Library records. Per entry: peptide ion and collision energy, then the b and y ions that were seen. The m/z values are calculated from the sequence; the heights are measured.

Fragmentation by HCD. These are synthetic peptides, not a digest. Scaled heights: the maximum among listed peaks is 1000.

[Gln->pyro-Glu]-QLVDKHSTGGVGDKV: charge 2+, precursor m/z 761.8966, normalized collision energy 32
225.123  50 b2;
246.181  1000 y2;
324.192  160 b3;
361.208  170 y3;
418.230  550 y4;
439.219  110 b4;
478.743  200 y10^2;
503.751  70 b10^2;
517.298  80 y5;
542.791  520 y11^2;
553.285  80 b11^2;
574.320  100 y6;
600.304  320 y12^2;
631.341  350 y7;
639.310  580 b13^2;
649.839  80 y13^2;
703.357  950 b14^2;
704.373  410 b6;
732.389  320 y8;
791.405  240 b7;
819.421  810 y9;
892.452  140 b8;
949.474  110 b9;
956.480  890 y10;
1006.495  190 b10;
1084.575  120 y11;
1105.564  430 b11;
1162.585  160 b12;
1199.601  80 y12;
1277.612  540 b13

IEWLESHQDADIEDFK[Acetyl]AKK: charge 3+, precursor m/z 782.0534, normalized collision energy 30
147.113  100 y1;
243.134  670 b2;
275.208  90 y2;
332.213  40 y5^2;
346.245  120 y3;
389.727  40 y6^2;
429.213  280 b3;
454.248  40 y7^2;
510.790  140 y8^2;
516.350  100 y4;
542.297  50 b4;
568.303  30 y9^2;
569.762  40 b9^2;
603.822  60 y10^2;
661.335  10 y11^2;
662.794  70 b11^2;
663.419  220 y5;
671.340  20 b5;
725.365  50 y12^2;
778.446  220 y6;
793.894  290 y13^2;
837.410  380 y14^2;
901.931  500 y15^2;
907.488  390 y7;
958.473  540 y16^2;
1020.572  140 y8;
1051.513  1000 y17^2;
1116.034  310 y18^2;
1135.599  100 y9;
1138.516  50 b9;
1206.636  100 y10;
1321.663  120 y11;
1324.580  140 b11;
1449.722  70 y12

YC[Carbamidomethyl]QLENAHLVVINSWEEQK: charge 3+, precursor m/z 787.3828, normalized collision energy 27
147.113  263 y1;
275.171  105 y2;
324.101  631 b2;
404.214  105 y3;
452.160  158 b3;
508.716  158 b8^2;
533.257  158 y4;
565.258  211 b9^2;
614.793  263 b10^2;
664.327  263 b11^2;
719.336  158 y5;
741.391  158 y12^2;
776.910  105 y13^2;
806.368  316 y6;
833.931  105 y14^2;
898.452  368 y15^2;
920.411  316 y7;
954.994  474 y16^2;
1019.024  1000 y17^2;
1033.495  474 y8;
1099.039  211 y18^2;
1132.563  316 y9;
1228.578  105 b10;
1231.632  263 y10;
1327.646  105 b11

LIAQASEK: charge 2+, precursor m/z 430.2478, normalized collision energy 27
147.113  40 y1;
227.175  190 b2;
276.155  30 y2;
298.213  10 b3;
363.187  50 y3;
373.706  10 y7^2;
434.225  100 y4;
562.283  60 y5;
633.320  1000 y6;
746.404  160 y7

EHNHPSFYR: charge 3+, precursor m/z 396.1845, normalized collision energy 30
175.119  130 y1;
267.109  170 b2;
335.171  530 y5^2;
338.182  110 y2;
381.152  140 b3;
403.701  30 y6^2;
460.722  50 y7^2;
485.251  370 y3;
518.211  50 b4;
529.252  20 y8^2;
572.283  1000 y4;
669.336  560 y5;
806.394  20 y6

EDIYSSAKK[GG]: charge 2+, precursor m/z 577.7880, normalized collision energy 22
245.077  390 b2;
261.156  100 y1;
358.161  410 b3;
389.251  60 y2;
399.211  80 y6^2;
455.753  130 y7^2;
460.288  140 y3;
513.267  40 y8^2;
547.320  340 y4;
608.256  50 b5;
634.352  1000 y5;
797.415  890 y6;
910.499  120 y7

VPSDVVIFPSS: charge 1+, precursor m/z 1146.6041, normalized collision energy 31
197.128  20 b2;
290.135  180 y3;
399.187  670 b4;
437.203  130 y4;
498.256  1000 b5;
597.324  510 b6;
710.408  250 b7;
857.477  70 b8

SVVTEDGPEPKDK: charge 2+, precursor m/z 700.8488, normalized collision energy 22
147.113  60 y1;
187.108  270 b2;
262.140  90 y2;
286.176  220 b3;
387.224  120 b4;
487.287  490 y4;
516.266  40 b5;
558.264  310 y10^2;
607.799  1000 y11^2;
631.293  310 b6;
657.333  30 y12^2;
713.383  120 y6;
770.404  550 y7;
885.431  260 y8;
914.410  290 b9;
1014.474  210 y9;
1115.521  410 y10;
1214.590  220 y11;
1254.585  100 b12